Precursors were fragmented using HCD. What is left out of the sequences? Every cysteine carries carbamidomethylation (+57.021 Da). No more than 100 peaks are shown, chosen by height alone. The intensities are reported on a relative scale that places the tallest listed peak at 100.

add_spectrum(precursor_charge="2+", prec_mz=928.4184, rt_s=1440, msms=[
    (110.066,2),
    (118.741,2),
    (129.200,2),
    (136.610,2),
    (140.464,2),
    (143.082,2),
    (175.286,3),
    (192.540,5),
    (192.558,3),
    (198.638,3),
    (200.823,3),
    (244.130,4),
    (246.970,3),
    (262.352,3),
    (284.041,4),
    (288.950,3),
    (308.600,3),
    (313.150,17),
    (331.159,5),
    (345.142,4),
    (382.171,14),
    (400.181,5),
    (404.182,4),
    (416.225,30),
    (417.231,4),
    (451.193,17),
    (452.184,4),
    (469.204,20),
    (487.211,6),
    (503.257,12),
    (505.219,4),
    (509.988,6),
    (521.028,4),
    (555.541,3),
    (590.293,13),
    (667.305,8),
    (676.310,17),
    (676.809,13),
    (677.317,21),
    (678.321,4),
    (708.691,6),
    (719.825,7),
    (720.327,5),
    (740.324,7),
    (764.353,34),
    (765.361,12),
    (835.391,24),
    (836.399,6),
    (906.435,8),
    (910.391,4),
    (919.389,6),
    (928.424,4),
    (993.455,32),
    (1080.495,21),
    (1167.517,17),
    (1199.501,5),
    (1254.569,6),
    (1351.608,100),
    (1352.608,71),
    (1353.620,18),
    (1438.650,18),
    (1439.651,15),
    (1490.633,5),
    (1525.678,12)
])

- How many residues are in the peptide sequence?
  It contains 21 residues.

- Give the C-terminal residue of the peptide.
  The residue is arginine (R).

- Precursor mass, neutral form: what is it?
  1854.822 Da, which is the difference m/z − 1.00728 multiplied by 2.

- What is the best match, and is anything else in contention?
  AATSSSPSSSSAASSSSPGSR
Est. probability: 0.99

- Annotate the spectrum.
  1351.61 y15+ | 1352.61 y15+ isotope | 764.35 y8+ | 993.46 y11+ | 416.23 y4+ | 835.39 y9+ | 677.32 y7+ | 1080.50 y12+ | 1353.62 y15+ 2nd isotope | 1438.65 y16+ | 676.31 y15++ | 313.15 b4-H2O+ | 1167.52 y13+ | 1439.65 y16+ isotope | 590.29 y6+ | 676.81 y15++ isotope | 503.26 y5+ | 765.36 y8+ isotope | 1525.68 y17+ | 906.44 y10+ | 667.31 y15-H2O++ | 719.83 y16++ | 487.21 b6-H2O+ | 836.40 y9+ isotope | 1254.57 y14+ | 400.18 b5-H2O+ | 331.16 b4+ | 720.33 y16++ isotope | 928.42 precursor++ | 505.22 b6+ | 678.32 y7+ isotope | 417.23 y4+ isotope | 244.13 b3+ | 143.08 b2+

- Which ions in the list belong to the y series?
  y4, y5, y6, y7, y8, y9, y10, y11, y12, y13, y14, y15, y16 and y17.

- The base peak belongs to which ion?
  The peak at m/z 1351.608 is assigned to y15+, which represents the last 15 residues (PSSSSAASSSSPGSR), charge 1+.

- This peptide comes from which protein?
  Nuclear protein AMMECR1 (AMMECR1, Q9Y4X0), residues 102 to 122.

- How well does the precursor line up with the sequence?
  With a calculated m/z of 928.4168, the error comes to +1.7 ppm.